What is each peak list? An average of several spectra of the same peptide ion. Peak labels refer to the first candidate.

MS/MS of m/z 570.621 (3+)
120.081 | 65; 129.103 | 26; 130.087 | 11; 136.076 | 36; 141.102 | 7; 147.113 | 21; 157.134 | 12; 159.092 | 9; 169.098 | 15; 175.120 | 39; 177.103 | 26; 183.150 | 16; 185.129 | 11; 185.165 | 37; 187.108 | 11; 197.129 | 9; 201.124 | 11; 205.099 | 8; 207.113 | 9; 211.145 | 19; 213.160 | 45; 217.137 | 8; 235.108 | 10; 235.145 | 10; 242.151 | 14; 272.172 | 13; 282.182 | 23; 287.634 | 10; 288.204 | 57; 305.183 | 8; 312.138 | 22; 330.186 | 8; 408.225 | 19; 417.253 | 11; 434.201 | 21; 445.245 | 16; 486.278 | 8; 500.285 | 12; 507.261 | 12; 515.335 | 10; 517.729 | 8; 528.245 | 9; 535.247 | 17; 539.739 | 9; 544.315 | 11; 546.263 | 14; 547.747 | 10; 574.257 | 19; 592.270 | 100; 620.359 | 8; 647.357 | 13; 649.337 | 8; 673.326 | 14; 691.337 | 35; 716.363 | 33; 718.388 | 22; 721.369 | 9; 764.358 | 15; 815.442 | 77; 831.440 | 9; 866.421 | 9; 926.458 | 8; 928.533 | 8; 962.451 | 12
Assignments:
175.120  y1
434.201  y4
535.247  y5
592.270  y6
691.337  y7
962.451  y10
205.099  b2
486.278  b5
649.337  b6
574.257  y6-H2O
287.634  y6-H2O 2+
673.326  y7-H2O
177.103  a2
282.182  int(PLA)
445.245  int(PLAY)
544.315  int(PLAYV)
120.081  F immonium
136.076  Y immonium
Ranking:
* GFPLAYVGDVVGTGSS(fo)R [toss-up, 50%]
* GFPLAYVGDVVGTGS(fo)SR [toss-up, 50%]
Protein match: Aconitate hydratase B (acnB, P36683)
Residues: 230-246
Organism: Escherichia coli

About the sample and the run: Source organism: Escherichia coli. Fragmentation by HCD.